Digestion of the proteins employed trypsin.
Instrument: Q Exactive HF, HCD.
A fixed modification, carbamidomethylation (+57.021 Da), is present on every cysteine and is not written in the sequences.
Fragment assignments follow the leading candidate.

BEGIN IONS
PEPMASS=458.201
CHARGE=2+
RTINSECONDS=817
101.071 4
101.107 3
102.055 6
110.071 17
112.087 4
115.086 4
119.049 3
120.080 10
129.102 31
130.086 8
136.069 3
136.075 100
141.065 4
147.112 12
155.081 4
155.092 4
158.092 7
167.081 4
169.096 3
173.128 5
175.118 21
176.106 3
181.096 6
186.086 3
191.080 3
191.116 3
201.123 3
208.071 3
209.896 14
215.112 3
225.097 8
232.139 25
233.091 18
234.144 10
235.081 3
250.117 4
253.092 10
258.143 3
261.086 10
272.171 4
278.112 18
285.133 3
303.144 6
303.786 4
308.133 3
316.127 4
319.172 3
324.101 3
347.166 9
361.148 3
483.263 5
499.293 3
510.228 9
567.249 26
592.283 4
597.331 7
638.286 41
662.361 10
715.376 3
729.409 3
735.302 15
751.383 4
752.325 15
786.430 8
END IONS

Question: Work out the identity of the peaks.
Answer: imm. R-NH3 (112.087), imm. Y (136.075), y1-NH3 (158.092), y1 (175.118), int(NA) (186.086), y2-NH3 (215.112), y2 (232.139), a2 (250.117), b2-NH3 (261.086), b2 (278.112), y3 (347.166), y4 (510.228), y5 (567.249), y6 (638.286), y7-NH3 (735.302), y7 (752.325)

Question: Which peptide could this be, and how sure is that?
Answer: YNAGYDGR (secure)

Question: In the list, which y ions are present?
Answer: y1, y2, y3, y4, y5, y6 and y7.

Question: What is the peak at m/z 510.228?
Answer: The ion y4 gives the peak at m/z 510.228; it corresponds to the last 4 residues (YDGR), charge 1+.

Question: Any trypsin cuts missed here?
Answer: There are none.